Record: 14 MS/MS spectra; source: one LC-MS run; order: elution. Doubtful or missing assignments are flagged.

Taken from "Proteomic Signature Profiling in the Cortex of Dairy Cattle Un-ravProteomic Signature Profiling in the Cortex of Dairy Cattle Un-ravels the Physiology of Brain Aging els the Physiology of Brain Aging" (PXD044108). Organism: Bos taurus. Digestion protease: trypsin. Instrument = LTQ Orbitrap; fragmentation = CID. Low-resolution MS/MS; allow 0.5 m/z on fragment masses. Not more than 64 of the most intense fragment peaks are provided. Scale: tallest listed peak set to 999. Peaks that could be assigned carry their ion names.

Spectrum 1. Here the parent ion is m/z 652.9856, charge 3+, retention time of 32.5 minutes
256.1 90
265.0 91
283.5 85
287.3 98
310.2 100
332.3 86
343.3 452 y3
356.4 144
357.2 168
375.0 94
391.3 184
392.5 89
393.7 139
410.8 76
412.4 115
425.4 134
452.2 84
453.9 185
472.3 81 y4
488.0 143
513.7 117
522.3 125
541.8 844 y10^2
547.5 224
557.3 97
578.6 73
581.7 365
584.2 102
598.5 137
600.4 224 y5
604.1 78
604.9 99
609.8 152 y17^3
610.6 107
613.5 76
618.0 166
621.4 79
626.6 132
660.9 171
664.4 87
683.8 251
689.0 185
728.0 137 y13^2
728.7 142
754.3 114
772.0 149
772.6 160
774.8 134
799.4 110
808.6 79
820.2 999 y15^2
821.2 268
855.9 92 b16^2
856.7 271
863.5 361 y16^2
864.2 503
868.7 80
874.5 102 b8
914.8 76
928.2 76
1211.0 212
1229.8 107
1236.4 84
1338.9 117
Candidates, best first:
- ETSPSSREPAGEQKEPAR with an M+1 precursor: fairly high

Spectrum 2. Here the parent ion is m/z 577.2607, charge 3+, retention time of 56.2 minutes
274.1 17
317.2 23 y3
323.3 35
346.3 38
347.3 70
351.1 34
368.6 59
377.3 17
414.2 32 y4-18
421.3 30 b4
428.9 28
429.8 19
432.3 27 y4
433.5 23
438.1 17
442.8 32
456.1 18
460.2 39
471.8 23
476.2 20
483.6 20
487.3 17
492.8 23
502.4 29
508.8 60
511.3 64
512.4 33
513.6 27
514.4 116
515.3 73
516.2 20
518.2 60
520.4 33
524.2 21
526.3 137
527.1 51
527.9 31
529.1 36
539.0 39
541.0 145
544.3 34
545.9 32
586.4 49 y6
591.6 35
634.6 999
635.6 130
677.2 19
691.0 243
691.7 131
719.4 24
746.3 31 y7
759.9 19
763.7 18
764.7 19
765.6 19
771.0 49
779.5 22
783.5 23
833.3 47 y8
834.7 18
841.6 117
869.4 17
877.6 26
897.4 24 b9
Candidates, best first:
- GHIISDGGC[Carbamidomethyl]SC[Carbamidomethyl]PGDVAK: medium

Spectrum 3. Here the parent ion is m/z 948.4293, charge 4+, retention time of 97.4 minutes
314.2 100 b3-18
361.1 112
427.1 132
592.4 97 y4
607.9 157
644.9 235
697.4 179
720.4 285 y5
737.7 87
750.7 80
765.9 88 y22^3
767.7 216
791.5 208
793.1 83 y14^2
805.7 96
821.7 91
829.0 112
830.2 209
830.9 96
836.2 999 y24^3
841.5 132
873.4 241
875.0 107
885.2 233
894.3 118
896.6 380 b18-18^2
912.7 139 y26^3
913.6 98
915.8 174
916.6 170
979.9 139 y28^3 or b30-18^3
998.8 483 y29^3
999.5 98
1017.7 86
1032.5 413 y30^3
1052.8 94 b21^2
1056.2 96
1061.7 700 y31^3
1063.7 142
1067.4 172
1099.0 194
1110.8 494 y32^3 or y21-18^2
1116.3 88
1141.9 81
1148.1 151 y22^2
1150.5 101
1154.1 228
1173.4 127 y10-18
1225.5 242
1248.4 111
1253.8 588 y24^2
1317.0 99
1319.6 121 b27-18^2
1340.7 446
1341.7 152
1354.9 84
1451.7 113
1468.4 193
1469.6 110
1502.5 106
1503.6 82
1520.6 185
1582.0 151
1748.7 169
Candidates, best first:
- MSLEFSTGDSTQPNGGLSHTGTPKPAGAPMDQPC[Carbamidomethyl]C[Carbamidomethyl]R with an M+1 precursor: medium
- MSLEFSTGDSTQPN[Deamidated]GGLSHTGTPKPAGAPMDQPC[Carbamidomethyl]C[Carbamidomethyl]R: very low

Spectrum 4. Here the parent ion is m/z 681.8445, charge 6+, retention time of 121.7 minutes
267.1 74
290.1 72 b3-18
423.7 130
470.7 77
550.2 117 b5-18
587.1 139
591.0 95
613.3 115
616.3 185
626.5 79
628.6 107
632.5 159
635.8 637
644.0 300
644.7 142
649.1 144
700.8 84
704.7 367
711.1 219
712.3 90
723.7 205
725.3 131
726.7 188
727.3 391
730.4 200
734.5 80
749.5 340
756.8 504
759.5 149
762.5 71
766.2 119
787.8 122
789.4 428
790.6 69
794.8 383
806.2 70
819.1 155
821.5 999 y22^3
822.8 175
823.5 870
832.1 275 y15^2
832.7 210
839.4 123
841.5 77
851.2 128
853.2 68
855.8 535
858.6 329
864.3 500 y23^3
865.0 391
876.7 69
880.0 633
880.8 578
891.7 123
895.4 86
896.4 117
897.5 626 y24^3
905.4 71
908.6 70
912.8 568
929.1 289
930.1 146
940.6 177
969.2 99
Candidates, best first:
- GSYMEVEDNRSQVETDDLILKPGVVHVIDIDRGEEK with an M+1 precursor: medium
- GSYMEVEDN[Deamidated]RSQVETDDLILKPGVVHVIDIDRGEEK: very low

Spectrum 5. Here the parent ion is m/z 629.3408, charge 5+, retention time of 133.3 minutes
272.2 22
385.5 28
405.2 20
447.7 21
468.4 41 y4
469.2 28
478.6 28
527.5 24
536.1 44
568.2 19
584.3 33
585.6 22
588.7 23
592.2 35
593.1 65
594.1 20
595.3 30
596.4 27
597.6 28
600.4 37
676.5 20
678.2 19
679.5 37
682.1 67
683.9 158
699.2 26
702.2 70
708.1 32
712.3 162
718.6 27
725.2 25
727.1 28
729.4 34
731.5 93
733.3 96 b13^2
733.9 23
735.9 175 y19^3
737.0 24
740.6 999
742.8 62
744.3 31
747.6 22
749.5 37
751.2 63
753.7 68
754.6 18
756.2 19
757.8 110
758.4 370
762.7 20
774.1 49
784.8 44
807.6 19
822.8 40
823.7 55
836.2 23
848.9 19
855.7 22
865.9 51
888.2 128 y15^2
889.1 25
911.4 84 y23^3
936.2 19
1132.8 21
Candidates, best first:
- IAILHENFTTVKPEDAYEDFIVKPPVR with an M+1 precursor: medium
- IAILHEN[Deamidated]FTTVKPEDAYEDFIVKPPVR: very low
- VLYRPDGQHDGKLYSTHKHSIEVPIPR: very low

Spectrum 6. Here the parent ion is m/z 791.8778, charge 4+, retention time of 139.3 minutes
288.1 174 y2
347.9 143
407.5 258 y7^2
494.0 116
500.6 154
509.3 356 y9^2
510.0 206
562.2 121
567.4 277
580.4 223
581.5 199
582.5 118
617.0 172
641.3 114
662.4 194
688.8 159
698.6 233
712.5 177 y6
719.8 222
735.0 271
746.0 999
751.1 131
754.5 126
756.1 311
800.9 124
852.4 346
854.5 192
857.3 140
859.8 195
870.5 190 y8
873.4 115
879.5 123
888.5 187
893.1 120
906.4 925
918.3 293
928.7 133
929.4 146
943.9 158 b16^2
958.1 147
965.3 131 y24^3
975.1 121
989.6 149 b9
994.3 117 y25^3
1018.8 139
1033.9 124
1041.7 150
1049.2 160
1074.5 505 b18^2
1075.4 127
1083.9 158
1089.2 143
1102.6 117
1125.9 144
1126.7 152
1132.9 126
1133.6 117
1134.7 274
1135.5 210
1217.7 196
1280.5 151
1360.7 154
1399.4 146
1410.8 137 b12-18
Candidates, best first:
- AISPDKDN[Deamidated]FYFEVKDDFDFGTMGHVIR: very low

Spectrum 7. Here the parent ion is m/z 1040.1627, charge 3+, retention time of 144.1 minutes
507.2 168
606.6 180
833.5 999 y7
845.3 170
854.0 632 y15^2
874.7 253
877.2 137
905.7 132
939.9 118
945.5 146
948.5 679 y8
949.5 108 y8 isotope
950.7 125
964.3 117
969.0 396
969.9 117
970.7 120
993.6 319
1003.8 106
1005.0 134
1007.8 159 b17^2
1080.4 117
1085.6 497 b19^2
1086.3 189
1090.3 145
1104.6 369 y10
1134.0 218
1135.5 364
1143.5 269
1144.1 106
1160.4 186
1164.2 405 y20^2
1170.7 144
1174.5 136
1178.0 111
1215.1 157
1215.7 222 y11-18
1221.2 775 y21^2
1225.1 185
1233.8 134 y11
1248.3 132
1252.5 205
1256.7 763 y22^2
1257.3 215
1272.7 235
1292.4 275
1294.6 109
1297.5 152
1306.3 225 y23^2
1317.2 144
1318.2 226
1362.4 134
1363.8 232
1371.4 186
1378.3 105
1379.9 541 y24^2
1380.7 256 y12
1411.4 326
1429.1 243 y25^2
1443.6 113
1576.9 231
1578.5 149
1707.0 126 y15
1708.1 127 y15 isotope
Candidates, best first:
- FLVFVANFDENDPKTFEGVDPQNTSMR with an M+1 precursor: fairly high

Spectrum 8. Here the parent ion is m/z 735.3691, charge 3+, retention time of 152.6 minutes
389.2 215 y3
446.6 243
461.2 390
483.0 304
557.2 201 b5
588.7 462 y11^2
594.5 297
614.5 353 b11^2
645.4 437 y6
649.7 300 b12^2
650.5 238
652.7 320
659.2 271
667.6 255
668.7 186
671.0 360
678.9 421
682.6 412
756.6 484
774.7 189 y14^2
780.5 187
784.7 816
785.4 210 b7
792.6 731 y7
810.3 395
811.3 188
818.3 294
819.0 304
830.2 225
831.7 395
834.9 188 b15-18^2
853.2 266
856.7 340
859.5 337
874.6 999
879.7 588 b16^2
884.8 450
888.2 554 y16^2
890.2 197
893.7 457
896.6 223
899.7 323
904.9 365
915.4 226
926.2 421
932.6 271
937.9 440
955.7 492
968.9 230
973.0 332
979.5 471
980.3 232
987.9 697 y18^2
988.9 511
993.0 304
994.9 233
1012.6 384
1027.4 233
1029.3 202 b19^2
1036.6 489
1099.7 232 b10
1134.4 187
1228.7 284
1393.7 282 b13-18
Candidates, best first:
- IDEAQVEQDAQALFQAGELK with an M+1 precursor: low
- IDEAQVEQDAQ[Deamidated]ALFQAGELK: very low
- IDEAQVEQ[Deamidated]DAQALFQAGELK: very low

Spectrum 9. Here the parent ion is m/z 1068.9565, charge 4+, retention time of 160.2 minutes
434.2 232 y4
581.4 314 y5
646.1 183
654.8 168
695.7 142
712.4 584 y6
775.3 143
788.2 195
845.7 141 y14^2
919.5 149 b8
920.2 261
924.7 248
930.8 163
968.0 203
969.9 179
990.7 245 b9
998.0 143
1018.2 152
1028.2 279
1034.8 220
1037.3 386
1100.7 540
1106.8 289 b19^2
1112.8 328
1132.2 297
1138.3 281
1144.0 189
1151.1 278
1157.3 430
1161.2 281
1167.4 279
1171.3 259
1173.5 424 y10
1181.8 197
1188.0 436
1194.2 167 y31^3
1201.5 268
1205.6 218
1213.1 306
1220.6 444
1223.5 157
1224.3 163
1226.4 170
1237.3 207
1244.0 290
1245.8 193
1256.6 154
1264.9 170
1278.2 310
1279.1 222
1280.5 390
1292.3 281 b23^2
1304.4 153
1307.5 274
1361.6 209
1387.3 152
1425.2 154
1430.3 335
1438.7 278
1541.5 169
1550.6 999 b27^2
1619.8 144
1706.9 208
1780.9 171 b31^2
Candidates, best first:
- EGVMEFLLANHPLDC[Carbamidomethyl]PIC[Carbamidomethyl]DQGGEC[Carbamidomethyl]DLQDQSMMFGSDR with an M+1 precursor: low
- EGVMEFLLAN[Deamidated]HPLDC[Carbamidomethyl]PIC[Carbamidomethyl]DQGGEC[Carbamidomethyl]DLQDQSMMFGSDR: very low
- EGVMEFLLANHPLDC[Carbamidomethyl]PIC[Carbamidomethyl]DQ[Deamidated]GGEC[Carbamidomethyl]DLQDQSMMFGSDR: very low
- EGVMEFLLANHPLDC[Carbamidomethyl]PIC[Carbamidomethyl]DQGGEC[Carbamidomethyl]DLQ[Deamidated]DQSMMFGSDR: very low

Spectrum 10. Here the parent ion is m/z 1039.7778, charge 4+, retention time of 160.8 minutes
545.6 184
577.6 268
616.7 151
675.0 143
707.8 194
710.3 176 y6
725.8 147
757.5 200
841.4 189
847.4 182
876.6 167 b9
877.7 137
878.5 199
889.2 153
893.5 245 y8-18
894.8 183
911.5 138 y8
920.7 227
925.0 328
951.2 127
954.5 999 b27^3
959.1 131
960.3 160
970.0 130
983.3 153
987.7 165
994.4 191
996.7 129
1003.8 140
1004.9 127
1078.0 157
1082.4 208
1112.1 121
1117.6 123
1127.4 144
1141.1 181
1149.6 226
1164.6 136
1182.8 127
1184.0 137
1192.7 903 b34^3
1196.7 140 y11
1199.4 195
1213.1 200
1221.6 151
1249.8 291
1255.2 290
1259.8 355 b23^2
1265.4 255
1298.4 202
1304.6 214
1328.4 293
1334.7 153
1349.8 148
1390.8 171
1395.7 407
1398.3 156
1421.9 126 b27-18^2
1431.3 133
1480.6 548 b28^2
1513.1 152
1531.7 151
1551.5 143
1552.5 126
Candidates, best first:
- AALPSHVVTM[Oxidation]LDNFPTNLHPMSQLSAAVTALNSESTFAR with an M+1 precursor: very low
- AALPSHVVTMLDN[Deamidated]FPTNLHPM[Oxidation]SQLSAAVTALNSESTFAR: very low
- AALPSHVVTM[Oxidation]LDN[Deamidated]FPTNLHPMSQLSAAVTALNSESTFAR: very low
- AALPSHVVTM[Oxidation]LDNFPTN[Deamidated]LHPMSQLSAAVTALNSESTFAR: very low

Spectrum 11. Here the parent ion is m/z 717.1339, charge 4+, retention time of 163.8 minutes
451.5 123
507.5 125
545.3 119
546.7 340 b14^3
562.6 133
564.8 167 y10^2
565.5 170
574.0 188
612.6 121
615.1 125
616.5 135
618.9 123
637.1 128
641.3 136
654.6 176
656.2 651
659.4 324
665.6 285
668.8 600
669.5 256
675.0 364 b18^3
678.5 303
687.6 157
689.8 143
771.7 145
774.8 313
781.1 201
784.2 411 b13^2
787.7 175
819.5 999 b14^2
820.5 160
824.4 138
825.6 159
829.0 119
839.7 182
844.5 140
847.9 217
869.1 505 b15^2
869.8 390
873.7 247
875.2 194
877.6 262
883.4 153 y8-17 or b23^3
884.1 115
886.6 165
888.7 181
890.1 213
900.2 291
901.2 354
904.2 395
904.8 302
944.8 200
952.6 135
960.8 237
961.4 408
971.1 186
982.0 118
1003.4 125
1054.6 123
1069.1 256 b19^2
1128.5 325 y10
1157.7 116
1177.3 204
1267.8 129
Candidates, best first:
- KQEIIKITEQLIEAVNNGDFEAYAK with an M+1 precursor: fairly high

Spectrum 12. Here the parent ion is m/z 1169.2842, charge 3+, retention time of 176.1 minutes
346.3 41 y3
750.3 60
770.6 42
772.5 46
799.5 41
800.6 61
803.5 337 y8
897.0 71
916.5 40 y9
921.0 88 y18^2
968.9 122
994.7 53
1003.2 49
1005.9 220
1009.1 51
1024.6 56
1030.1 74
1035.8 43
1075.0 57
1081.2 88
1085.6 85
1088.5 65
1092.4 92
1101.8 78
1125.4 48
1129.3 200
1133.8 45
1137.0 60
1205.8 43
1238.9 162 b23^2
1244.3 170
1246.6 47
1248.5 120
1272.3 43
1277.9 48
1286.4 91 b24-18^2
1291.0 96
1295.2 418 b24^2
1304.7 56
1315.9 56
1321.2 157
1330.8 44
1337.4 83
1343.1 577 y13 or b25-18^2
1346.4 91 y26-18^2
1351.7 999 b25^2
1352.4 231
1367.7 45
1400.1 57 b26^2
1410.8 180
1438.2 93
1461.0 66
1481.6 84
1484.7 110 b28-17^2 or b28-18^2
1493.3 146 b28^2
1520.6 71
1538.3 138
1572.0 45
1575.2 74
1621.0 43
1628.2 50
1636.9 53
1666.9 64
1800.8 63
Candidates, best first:
- LTLLNLQGNPLC[Carbamidomethyl]QAEGSSEHLAELLPSVSSILT with an M+1 precursor: fairly high

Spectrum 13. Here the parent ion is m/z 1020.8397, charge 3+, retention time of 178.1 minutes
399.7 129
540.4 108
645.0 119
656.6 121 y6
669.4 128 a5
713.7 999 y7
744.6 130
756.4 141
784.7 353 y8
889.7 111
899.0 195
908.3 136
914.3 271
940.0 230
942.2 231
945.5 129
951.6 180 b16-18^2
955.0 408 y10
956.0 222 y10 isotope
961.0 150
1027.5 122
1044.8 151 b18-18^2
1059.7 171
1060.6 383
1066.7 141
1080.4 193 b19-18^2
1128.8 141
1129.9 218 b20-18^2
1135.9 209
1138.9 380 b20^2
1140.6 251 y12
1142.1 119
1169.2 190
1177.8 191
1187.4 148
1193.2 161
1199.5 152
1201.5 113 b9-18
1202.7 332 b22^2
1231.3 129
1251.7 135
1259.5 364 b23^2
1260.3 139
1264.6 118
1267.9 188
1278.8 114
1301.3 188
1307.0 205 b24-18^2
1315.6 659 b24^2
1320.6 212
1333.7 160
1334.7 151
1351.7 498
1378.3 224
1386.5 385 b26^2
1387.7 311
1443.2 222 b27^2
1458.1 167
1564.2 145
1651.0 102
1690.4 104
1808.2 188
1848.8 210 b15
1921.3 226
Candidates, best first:
- YQNQYC[Carbamidomethyl]TFNDDIQGTASVAVAGILAALR with an M+1 precursor: fairly high

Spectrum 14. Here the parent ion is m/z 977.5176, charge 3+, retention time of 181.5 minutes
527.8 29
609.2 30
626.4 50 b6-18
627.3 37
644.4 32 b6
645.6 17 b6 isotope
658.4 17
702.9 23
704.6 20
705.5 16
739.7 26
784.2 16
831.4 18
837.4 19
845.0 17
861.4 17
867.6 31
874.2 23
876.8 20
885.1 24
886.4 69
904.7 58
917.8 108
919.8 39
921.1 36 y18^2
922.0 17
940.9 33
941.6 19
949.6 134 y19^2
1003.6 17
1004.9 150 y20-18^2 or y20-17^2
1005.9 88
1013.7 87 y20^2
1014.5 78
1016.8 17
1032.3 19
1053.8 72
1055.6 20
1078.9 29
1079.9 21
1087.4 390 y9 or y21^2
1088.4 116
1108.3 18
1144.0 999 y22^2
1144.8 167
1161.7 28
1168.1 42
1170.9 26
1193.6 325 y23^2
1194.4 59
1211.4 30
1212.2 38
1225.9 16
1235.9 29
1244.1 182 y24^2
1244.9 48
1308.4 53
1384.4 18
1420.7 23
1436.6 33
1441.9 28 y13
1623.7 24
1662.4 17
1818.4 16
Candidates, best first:
- LSDQTVLFQGAGEAALGIAHLIVM[Oxidation]AMEK with an M+1 precursor: low
- LSDQTVLFQGAGEAALGIAHLIVMAM[Oxidation]EK with an M+1 precursor: low